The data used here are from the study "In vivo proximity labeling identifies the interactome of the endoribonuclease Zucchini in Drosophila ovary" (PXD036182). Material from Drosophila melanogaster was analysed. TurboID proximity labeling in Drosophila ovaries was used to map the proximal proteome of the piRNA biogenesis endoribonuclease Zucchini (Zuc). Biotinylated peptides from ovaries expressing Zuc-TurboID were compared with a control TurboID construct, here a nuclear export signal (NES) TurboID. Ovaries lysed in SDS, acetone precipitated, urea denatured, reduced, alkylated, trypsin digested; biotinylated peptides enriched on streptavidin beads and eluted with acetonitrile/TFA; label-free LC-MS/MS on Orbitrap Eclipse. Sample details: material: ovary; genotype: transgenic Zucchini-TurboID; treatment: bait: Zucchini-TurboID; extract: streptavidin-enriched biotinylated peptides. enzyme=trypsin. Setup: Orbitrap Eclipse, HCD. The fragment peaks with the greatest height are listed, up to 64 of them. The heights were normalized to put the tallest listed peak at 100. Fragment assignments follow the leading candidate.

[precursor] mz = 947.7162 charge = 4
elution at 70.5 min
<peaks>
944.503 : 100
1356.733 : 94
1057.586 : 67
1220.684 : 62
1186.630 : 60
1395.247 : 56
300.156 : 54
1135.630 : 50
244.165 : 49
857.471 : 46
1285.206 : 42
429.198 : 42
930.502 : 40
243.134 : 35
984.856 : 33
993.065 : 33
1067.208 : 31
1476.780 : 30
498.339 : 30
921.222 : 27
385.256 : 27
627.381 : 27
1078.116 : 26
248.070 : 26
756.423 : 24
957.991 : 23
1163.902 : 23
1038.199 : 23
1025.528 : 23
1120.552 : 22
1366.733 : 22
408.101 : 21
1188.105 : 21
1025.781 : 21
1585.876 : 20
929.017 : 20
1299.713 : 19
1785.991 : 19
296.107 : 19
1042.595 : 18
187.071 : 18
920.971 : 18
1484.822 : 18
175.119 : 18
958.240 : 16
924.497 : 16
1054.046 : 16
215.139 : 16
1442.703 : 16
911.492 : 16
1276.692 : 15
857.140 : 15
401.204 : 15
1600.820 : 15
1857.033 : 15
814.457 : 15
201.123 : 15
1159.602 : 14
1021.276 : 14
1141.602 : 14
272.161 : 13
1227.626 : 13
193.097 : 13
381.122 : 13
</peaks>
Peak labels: 175.12 (y1); 187.07 (b2); 201.12 (int. SL); 215.14 (int. LT); 243.13 (int. IE); 248.07 (int. C[+57.0215]S); 272.16 (a3); 300.16 (b3); 381.12 (int. C[+57.0215]YG); 385.26 (y3); 401.20 (a4); 408.10 (int. C[+57.0215]SC[+57.0215]); 429.20 (b4); 498.34 (y4); 627.38 (y5); 756.42 (y6); 857.14 (y24(3+)); 857.47 (y7); 911.49 (y25(3+)); 929.02 (y17(2+)); 930.50 (y26(3+)); 944.50 (y8); 984.86 (y27(3+)); 993.07 (y18(2+)); 1038.20 (y28(3+)); 1042.60 (y19(2+)); 1057.59 (y9); 1067.21 (y29(3+)); 1078.12 (y20(2+)); 1120.55 (y30(3+)); 1135.63 (y21(2+)); 1186.63 (y10); 1220.68 (y23(2+)); 1276.69 (y24-NH3(2+)); 1285.21 (y24(2+)); 1299.71 (y11); 1356.73 (y12); 1366.73 (y25(2+)); 1395.25 (y26(2+)); 1476.78 (y27(2+)); 1484.82 (y13); 1585.88 (y14); 1785.99 (y16); 1857.03 (y17)
Assignment: ADIEC[+57.0215]SC[+57.0215]YGYEGIDAVKASLTKGLELSTEELPIR, near certain
Modified residues: carbamidomethylation on C5 and carbamidomethylation on C7; Chemical formula: C163H263N41O58S2; Monoisotopic mass: 3786.8332 Da; Share of listed intensity explained: 78%; Bonds covered: 29 of 33; Species: Drosophila melanogaster; Precursor neutral mass: 3786.836 Da; Residues whose order the peaks leave open: A1-D2, G12-I13, S19-L20, P32-I33